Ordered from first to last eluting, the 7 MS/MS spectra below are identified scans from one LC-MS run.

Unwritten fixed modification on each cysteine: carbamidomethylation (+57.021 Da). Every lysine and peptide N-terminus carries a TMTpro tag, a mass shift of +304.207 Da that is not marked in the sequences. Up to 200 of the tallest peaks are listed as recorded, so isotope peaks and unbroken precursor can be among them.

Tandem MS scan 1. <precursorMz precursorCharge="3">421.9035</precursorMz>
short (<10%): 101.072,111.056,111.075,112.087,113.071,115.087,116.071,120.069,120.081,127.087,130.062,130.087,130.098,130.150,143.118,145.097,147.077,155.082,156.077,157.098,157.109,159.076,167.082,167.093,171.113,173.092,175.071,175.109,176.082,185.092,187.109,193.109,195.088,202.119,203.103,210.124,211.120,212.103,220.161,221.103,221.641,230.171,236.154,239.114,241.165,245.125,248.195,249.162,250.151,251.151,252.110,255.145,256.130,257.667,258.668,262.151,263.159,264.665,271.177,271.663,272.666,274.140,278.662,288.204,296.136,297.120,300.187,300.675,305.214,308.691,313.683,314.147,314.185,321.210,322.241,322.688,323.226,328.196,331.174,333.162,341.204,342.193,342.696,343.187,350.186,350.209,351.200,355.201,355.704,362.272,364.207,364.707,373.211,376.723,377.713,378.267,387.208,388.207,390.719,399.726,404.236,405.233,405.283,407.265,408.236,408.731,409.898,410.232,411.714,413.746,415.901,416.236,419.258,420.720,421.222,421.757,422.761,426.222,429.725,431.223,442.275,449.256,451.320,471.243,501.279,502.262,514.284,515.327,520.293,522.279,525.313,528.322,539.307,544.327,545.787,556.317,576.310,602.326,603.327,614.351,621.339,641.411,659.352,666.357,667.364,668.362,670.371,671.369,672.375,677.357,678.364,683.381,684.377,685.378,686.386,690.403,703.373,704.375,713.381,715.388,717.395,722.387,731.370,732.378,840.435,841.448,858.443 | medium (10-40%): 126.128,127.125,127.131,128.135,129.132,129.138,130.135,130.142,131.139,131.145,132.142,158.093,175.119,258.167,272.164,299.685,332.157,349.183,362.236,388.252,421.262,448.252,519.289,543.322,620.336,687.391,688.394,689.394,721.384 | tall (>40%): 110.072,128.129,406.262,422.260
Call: THTTAVSSR (confidence 0.99)
Modifications: only the fixed ones
Elemental formula: C46[13C]7H91N15[15N]2O18
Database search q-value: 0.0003
From protein: Phenylalanine--tRNA ligase alpha subunit, cytoplasmic (At4g39280, Q9T034)
Order not shown by the fragments: none
Labelled peaks: 110.072 is imm H, 406.262 is b1, 128.129 is reporter ion, 175.119 is y1, 519.289 is y5, 129.132 is reporter ion, 620.336 is y6, 126.128 is reporter ion, 128.135 is reporter ion, 131.145 is reporter ion, 132.142 is reporter ion, 131.139 is reporter ion, 129.138 is reporter ion, 130.135 is reporter ion, 130.142 is reporter ion, 127.125 is reporter ion, 127.131 is reporter ion, 448.252 is y4, 721.384 is y7, 272.164 is b2²⁺, 349.183 is y3, 158.093 is y1-NH3, 332.157 is y3-NH3, 543.322 is b2, 313.683 is b3-H2O²⁺, 305.214 is tag ion, 322.688 is b3²⁺, 621.339 is y6 M+1, 364.207 is b4-H2O²⁺, 520.293 is y5 M+1, 378.267 is a1, 245.125 is y2-NH3, 185.092 is internal TT-H2O, 112.087 is imm R-NH3, 515.327 is a2, 407.265 is b1 M+1, 415.901 is parent-H2O³⁺, 239.114 is internal HT, 256.130 is internal TTA-H2O, 722.387 is y7 M+1, 173.092 is internal TA, 399.726 is b5-H2O²⁺, 602.326 is y6-H2O, 840.435 is y8-H2O, 111.075 is imm H M+1, 262.151 is y2, 263.159 is b2-H2O²⁺, 449.256 is y4 M+1, 858.443 is y8, 703.373 is y7-H2O, 145.097 is internal TA-CO, 155.082 is internal TA-H2O, 175.071 is internal SS, 175.109 is internal TT-CO, 272.666 is b2²⁺ M+1, 221.103 is internal HT-H2O, 203.103 is internal TT, 431.223 is y4-NH3, 364.707 is b4-H2O²⁺ M+1, 274.140 is internal TTA, 525.313 is b2-H2O, 157.109 is y1-H2O, 143.118 is internal AV-CO, 171.113 is internal AV, 211.120 is internal HT-CO, 373.211 is b4²⁺, 408.731 is b5²⁺, 429.725 is y8²⁺, 501.279 is y5-H2O, 187.109 is internal VS, 603.327 is y6-H2O M+1, 704.375 is y7-H2O M+1, 331.174 is y3-H2O, 333.162 is y3-NH3 M+1, 416.236 is parent-H2O³⁺ M+1, 544.327 is b2 M+1, 314.185 is b3-H2O²⁺ M+1, 147.077 is internal SS-CO, 502.262 is y5-NH3, 350.186 is y3 M+1

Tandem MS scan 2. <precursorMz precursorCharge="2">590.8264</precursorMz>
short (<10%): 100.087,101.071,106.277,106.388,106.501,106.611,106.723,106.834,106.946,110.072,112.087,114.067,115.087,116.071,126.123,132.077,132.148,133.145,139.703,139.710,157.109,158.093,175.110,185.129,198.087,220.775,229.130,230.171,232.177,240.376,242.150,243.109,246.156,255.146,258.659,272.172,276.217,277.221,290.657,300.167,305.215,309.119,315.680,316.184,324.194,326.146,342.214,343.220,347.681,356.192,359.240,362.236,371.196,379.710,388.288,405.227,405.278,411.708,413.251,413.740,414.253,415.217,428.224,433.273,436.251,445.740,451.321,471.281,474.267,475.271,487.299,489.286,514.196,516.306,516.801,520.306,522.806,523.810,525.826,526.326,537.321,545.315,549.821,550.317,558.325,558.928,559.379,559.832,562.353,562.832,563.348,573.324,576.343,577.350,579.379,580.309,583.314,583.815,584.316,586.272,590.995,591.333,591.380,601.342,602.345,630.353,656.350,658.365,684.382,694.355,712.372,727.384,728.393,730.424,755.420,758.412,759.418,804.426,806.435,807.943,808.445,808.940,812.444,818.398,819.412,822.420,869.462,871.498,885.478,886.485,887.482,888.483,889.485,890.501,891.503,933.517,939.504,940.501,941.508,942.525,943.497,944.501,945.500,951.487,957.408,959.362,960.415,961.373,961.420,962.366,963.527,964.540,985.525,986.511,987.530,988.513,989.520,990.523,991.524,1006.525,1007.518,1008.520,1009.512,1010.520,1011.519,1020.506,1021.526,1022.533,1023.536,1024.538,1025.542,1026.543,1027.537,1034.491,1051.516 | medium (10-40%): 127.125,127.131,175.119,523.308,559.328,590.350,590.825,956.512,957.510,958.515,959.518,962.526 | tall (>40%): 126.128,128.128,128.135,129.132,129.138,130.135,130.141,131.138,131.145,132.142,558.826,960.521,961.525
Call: GAM[Oxidation]NQLAR (confidence 0.90)
Modifications: oxidation on M3
Elemental formula: C42[13C]7H86N14[15N]2O15S
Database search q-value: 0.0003
Order not shown by the fragments: none
Labelled peaks: 558.826 is parent-CH4SO²⁺, 129.138 is reporter ion, 130.135 is reporter ion, 132.142 is reporter ion, 130.141 is reporter ion, 131.145 is reporter ion, 128.128 is reporter ion, 129.132 is reporter ion, 131.138 is reporter ion, 126.128 is reporter ion, 128.135 is reporter ion, 127.131 is reporter ion, 127.125 is reporter ion, 559.328 is parent-CH4SO²⁺ M+1, 175.119 is y1, 590.825 is parent²⁺, 591.333 is parent²⁺ M+1, 433.273 is b2, 305.215 is tag ion, 601.342 is y5, 758.412 is b5-CH4SO, 158.093 is y1-NH3, 630.353 is b4-CH4SO, 988.513 is b7-H2O, 580.309 is b3, 989.520 is b7-H2O M+1, 229.130 is y2-NH3, 559.832 is parent-CH4SO²⁺ M+2, 990.523 is b7-H2O M+2, 871.498 is b6-CH4SO, 362.236 is b1, 991.524 is b7-H2O M+3, 112.087 is imm R-NH3, 1006.525 is b7, 132.148 is reporter ion, 101.071 is imm Q, 246.156 is y2, 405.278 is a2, 487.299 is y4, 759.418 is b5-CH4SO M+1, 684.382 is y6-CH4SO, 755.420 is y7-CH4SO, 694.355 is b4, 342.214 is y3-NH3, 133.145 is reporter ion, 819.412 is y7, 602.345 is y5 M+1, 157.109 is y1-H2O, 126.123 is reporter ion, 359.240 is y3

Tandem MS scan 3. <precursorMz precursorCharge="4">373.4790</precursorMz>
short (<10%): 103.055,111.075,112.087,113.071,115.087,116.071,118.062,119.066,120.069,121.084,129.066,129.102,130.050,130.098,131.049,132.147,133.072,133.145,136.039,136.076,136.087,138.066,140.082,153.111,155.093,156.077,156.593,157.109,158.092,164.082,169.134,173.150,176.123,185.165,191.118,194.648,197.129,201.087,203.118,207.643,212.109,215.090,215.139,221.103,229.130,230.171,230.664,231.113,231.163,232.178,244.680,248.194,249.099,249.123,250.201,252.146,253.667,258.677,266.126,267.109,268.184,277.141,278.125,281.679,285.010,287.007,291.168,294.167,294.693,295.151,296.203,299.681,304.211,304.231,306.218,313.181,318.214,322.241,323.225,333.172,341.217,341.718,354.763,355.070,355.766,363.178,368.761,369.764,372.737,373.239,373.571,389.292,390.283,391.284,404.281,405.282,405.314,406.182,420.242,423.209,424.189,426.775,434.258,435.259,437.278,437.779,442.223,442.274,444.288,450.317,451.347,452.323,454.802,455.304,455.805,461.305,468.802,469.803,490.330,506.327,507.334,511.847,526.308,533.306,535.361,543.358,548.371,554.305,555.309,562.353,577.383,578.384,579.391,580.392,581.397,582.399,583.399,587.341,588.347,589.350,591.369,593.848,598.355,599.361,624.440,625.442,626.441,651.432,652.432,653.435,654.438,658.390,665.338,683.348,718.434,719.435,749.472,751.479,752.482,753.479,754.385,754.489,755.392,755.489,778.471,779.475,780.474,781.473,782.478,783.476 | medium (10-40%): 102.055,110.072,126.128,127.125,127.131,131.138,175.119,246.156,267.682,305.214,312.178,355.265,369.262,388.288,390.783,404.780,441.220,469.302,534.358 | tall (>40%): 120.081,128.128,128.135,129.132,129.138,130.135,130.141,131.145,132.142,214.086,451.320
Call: KAEIEHR (confidence 0.99)
Modifications: only the fixed ones
Elemental formula: C53[13C]14H113N15[15N]4O18
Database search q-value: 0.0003
From protein: Adenylyltransferase and sulfurtransferase MOCS3 (MOCS3, Q9ZNW0)
Order not shown by the fragments: none
Labelled peaks: 128.128 is reporter ion, 132.142 is reporter ion, 129.132 is reporter ion, 130.135 is reporter ion, 130.141 is reporter ion, 131.145 is reporter ion, 129.138 is reporter ion, 128.135 is reporter ion, 126.128 is reporter ion, 127.131 is reporter ion, 175.119 is y1, 127.125 is reporter ion, 369.262 is b1²⁺, 110.072 is imm H, 312.178 is y2, 131.138 is reporter ion, 305.214 is tag ion, 404.780 is b2²⁺, 102.055 is imm E, 441.220 is y3, 469.302 is b3²⁺, 554.305 is y4, 423.209 is y3-H2O, 369.764 is b1²⁺ M+1, 158.092 is y1-NH3, 295.151 is y2-NH3, 405.282 is b2²⁺ M+1, 112.087 is imm R-NH3, 469.803 is b3²⁺ M+1, 156.593 is y2²⁺, 754.385 is y6, 313.181 is y2 M+1, 212.109 is y3-H2O²⁺, 294.167 is y2-H2O, 665.338 is y5-H2O, 442.223 is y3 M+1, 683.348 is y5, 306.218 is tag ion M+1, 176.123 is y1 M+1, 157.109 is y1-H2O, 555.309 is y4 M+1, 132.147 is reporter ion, 133.145 is reporter ion, 111.075 is imm H M+1, 755.392 is y6 M+1, 333.172 is y5-H2O²⁺

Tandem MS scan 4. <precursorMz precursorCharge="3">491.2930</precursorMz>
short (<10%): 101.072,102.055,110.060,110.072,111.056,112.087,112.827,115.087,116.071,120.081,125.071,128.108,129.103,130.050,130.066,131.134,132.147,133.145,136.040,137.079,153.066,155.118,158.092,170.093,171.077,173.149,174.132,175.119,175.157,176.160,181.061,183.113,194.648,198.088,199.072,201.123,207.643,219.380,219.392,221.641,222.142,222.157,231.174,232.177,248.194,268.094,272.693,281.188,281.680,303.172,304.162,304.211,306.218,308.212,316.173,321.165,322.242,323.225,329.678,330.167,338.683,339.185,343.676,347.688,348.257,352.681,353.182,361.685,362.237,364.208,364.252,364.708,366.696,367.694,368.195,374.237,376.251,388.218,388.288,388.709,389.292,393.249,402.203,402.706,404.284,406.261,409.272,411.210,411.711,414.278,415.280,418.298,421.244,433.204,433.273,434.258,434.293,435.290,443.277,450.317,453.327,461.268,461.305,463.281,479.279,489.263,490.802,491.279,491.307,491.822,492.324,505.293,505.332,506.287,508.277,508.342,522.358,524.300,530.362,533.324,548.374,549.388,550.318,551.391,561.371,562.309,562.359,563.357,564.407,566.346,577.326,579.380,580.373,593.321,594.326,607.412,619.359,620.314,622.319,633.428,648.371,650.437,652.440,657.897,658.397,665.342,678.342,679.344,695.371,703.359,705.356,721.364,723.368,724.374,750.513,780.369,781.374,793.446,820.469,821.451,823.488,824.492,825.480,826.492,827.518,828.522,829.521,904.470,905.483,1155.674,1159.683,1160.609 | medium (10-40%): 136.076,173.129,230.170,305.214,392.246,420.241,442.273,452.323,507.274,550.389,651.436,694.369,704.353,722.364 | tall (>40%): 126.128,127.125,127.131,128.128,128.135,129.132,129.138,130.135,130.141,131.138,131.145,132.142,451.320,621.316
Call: SDNTVTVK (confidence 0.99)
Modifications: only the fixed ones
Elemental formula: C51[13C]14H112N12[15N]4O21
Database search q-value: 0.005
Order not shown by the fragments: none
Labelled peaks: 128.128 is reporter ion, 129.138 is reporter ion, 451.320 is y1, 131.145 is reporter ion, 129.132 is reporter ion, 130.135 is reporter ion, 126.128 is reporter ion, 130.141 is reporter ion, 132.142 is reporter ion, 128.135 is reporter ion, 131.138 is reporter ion, 127.125 is reporter ion, 127.131 is reporter ion, 621.316 is b3, 722.364 is b4, 651.436 is y3, 507.274 is b2, 173.129 is internal TV-CO, 704.353 is b4-H2O, 305.214 is tag ion, 550.389 is y2, 392.246 is b1, 694.369 is a4, 452.323 is y1 M+1, 622.319 is b3 M+1, 723.368 is b4 M+1, 201.123 is internal TV, 652.440 is y3 M+1, 593.321 is a3, 551.391 is y2 M+1, 705.356 is b4-H2O M+1, 508.277 is b2 M+1, 183.113 is internal TV-H2O, 904.470 is b6-H2O, 479.279 is a2, 132.147 is reporter ion, 133.145 is reporter ion, 364.252 is a1, 489.263 is b2-H2O, 695.371 is a4 M+1, 306.218 is tag ion M+1, 393.249 is b1 M+1, 453.327 is y1 M+2, 174.132 is internal TV-CO M+1, 633.428 is y3-H2O, 131.134 is reporter ion, 594.326 is a3 M+1, 434.293 is y1-NH3, 724.374 is b4 M+2

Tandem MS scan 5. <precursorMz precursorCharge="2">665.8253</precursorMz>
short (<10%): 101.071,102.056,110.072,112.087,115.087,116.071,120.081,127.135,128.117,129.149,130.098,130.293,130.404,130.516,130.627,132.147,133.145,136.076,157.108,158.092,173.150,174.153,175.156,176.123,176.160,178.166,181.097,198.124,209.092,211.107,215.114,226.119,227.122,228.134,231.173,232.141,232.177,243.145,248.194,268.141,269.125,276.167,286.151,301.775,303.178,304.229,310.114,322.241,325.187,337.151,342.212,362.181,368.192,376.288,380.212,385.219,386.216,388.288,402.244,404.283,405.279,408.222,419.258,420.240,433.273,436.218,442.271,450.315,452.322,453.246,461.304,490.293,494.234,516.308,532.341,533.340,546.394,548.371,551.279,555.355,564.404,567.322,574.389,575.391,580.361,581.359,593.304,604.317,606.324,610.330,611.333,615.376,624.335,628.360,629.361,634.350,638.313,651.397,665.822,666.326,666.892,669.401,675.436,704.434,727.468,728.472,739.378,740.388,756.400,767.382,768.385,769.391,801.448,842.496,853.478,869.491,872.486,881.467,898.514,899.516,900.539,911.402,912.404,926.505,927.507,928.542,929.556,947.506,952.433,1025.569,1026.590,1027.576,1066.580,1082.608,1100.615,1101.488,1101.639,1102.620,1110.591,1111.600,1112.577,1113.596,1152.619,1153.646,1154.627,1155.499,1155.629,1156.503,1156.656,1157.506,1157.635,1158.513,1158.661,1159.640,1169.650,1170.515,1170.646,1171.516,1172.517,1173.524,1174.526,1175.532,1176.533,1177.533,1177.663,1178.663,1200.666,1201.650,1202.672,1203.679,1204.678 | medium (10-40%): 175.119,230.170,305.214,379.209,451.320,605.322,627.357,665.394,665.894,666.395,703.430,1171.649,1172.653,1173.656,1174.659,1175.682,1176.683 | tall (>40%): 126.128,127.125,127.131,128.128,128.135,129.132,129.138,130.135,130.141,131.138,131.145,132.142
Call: DMSQADFGR (confidence 0.85)
Modifications: only the fixed ones
Elemental formula: C49[13C]7H88N14[15N]2O19S
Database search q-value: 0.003
Order not shown by the fragments: Q4-A5
Labelled peaks: 128.128 is reporter ion, 129.132 is reporter ion, 131.145 is reporter ion, 129.138 is reporter ion, 130.141 is reporter ion, 126.128 is reporter ion, 130.135 is reporter ion, 132.142 is reporter ion, 128.135 is reporter ion, 127.125 is reporter ion, 131.138 is reporter ion, 127.131 is reporter ion, 175.119 is y1, 379.209 is y3, 305.214 is tag ion, 911.402 is y8, 665.822 is parent²⁺, 158.092 is y1-NH3, 120.081 is imm F, 112.087 is imm R-NH3, 952.433 is b6, 101.071 is imm Q, 132.147 is reporter ion, 420.240 is b1, 133.145 is reporter ion, 666.326 is parent²⁺ M+1, 912.404 is y8 M+1, 380.212 is y3 M+1, 215.114 is y2-NH3, 127.135 is reporter ion, 362.181 is y3-NH3, 494.234 is y4, 551.279 is b2, 638.313 is b3, 176.123 is y1 M+1, 157.108 is y1-H2O, 232.141 is y2

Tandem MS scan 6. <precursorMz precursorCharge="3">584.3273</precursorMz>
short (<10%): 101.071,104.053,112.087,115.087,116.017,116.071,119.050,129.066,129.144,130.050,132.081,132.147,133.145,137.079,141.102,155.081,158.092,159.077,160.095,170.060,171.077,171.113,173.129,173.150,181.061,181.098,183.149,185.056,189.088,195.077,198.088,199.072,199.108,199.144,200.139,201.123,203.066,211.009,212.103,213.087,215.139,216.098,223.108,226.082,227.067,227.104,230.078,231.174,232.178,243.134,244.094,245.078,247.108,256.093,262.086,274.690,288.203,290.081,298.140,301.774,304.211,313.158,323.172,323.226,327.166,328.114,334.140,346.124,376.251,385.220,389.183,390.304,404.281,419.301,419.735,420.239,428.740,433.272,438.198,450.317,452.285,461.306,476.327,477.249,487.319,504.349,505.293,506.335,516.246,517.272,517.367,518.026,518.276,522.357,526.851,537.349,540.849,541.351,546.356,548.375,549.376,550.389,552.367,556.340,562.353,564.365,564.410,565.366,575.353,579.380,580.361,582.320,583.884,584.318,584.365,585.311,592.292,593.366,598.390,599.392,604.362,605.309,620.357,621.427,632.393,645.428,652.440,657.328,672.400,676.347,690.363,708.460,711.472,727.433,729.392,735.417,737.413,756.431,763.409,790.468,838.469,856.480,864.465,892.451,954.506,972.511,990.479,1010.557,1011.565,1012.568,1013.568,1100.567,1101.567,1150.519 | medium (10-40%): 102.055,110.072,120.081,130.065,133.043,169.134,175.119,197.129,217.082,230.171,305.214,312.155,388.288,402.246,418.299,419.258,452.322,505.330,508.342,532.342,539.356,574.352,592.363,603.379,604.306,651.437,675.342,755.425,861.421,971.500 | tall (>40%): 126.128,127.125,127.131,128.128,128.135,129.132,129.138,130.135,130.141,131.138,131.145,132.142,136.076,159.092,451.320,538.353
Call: LSSYTDELSK (confidence 0.99)
Modifications: only the fixed ones
Elemental formula: C65[13C]14H129N13[15N]4O26
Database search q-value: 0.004
Order not shown by the fragments: none
Labelled peaks: 128.128 is reporter ion, 126.128 is reporter ion, 132.142 is reporter ion, 129.132 is reporter ion, 128.135 is reporter ion, 130.135 is reporter ion, 127.131 is reporter ion, 131.145 is reporter ion, 129.138 is reporter ion, 451.320 is y1, 130.141 is reporter ion, 131.138 is reporter ion, 538.353 is y2, 127.125 is reporter ion, 136.076 is imm Y, 592.363 is b3, 305.214 is tag ion, 102.055 is imm E, 418.299 is b1, 574.352 is b3-H2O, 971.500 is b6, 755.425 is b4, 505.330 is b2, 452.322 is y1 M+1, 539.356 is y2 M+1, 651.437 is y3, 727.433 is a4, 390.304 is a1, 737.413 is b4-H2O, 137.079 is imm Y M+1, 593.366 is b3 M+1, 419.301 is b1 M+1, 564.365 is a3, 972.511 is b6 M+1, 756.431 is b4 M+1, 487.319 is b2-H2O, 838.469 is b5-H2O, 652.440 is y3 M+1, 856.480 is b5, 346.124 is internal TDE, 132.147 is reporter ion, 506.335 is b2 M+1, 129.144 is reporter ion, 328.114 is internal TDE-H2O, 133.145 is reporter ion, 575.353 is b3-H2O M+1
Apparently also in the isolation window: NLACEWASDNIR, charge 3, m/z 584.96; its peaks: 175.119 is y1, 288.203 is y2, 402.246 is y3, 517.272 is y4, 532.342 is b2, 603.379 is b3, 604.306 is y5, 675.342 is y6, 763.409 is b4, 861.421 is y7, 892.451 is b5

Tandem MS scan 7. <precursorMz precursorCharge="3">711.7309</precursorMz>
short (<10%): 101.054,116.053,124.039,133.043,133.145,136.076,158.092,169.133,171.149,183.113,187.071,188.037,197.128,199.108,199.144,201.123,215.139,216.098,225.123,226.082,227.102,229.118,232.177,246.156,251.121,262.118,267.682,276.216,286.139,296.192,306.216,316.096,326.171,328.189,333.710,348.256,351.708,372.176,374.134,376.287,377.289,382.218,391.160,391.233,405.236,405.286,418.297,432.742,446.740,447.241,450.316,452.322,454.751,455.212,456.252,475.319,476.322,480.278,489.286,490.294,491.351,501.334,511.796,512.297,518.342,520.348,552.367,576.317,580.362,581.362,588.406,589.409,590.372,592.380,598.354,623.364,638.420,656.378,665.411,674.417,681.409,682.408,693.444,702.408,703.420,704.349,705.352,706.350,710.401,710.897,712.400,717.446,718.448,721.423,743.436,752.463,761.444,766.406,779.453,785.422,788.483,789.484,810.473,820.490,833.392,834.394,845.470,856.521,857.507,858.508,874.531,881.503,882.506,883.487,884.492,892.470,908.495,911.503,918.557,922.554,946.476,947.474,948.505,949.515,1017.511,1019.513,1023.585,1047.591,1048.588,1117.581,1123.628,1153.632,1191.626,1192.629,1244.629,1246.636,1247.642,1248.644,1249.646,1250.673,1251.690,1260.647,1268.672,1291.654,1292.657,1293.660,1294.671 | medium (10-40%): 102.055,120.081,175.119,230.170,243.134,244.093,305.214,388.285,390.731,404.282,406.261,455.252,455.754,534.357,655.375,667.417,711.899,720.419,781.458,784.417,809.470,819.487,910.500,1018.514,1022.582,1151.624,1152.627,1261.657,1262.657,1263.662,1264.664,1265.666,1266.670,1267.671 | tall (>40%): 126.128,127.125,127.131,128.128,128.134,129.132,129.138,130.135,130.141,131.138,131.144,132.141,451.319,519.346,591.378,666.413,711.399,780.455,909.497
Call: TLFNELEVVEGM[Oxidation]K (confidence 0.99)
Modifications: oxidation on M12
Elemental formula: C83[13C]14H159N17[15N]4O29S
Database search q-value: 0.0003
Order not shown by the fragments: none
Labelled peaks: 909.497 is b5, 129.138 is reporter ion, 132.141 is reporter ion, 130.135 is reporter ion, 128.128 is reporter ion, 126.128 is reporter ion, 131.138 is reporter ion, 131.144 is reporter ion, 130.141 is reporter ion, 451.319 is y1, 666.413 is b3, 129.132 is reporter ion, 519.346 is b2, 127.125 is reporter ion, 780.455 is b4, 127.131 is reporter ion, 128.134 is reporter ion, 591.378 is y3-CH4SO, 102.055 is imm E, 910.500 is b5 M+1, 655.375 is y3, 720.419 is y4-CH4SO, 1151.624 is b7, 120.081 is imm F, 305.214 is tag ion, 784.417 is y4, 406.261 is b1, 819.487 is y5-CH4SO, 1022.582 is b6, 781.458 is b4 M+1, 667.417 is b3 M+1, 1152.627 is b7 M+1, 534.357 is y2-CH4SO, 881.503 is a5, 883.487 is y5, 520.348 is b2 M+1, 592.380 is y3-CH4SO M+1, 598.354 is y2, 452.322 is y1 M+1, 721.423 is y4-CH4SO M+1, 501.334 is b2-H2O, 656.378 is y3 M+1, 911.503 is b5 M+2, 1023.585 is b6 M+1, 785.422 is y4 M+1, 391.160 is internal FNE, 766.406 is y4-H2O, 296.192 is y3-CH4SO²⁺, 820.490 is y5-CH4SO M+1, 638.420 is a3, 892.470 is b5-NH3, 918.557 is y6-CH4SO, 286.139 is internal VEG, 133.145 is reporter ion, 882.506 is a5 M+1, 1153.632 is b7 M+2, 752.463 is a4, 491.351 is a2, 1047.591 is y7-CH4SO, 884.492 is y5 M+1, 372.176 is internal ELE, 328.189 is y3²⁺, 306.216 is tag ion M+1, 1048.588 is y7-CH4SO M+1, 1123.628 is a7
Apparently also in the isolation window: VALEACVQAR, charge 2, m/z 710.90; its peaks: 175.119 is y1, 246.156 is y2, 475.319 is b2, 588.406 is b3, 704.349 is y6, 717.446 is b4, 788.483 is b5, 833.392 is y7, 946.476 is y8, 1017.511 is y9

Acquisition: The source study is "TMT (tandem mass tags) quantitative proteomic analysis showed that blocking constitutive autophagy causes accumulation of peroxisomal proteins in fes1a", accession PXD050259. Organism: Arabidopsis thaliana. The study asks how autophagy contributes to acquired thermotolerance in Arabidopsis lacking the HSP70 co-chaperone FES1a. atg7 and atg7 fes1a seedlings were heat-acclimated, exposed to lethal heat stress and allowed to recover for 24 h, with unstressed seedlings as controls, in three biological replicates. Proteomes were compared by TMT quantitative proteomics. Recorded for this sample: material: seedlings; medium: MS solid medium. Digest: trypsin. Fragmentation was carried out by HCD, with Q Exactive HF as the instrument.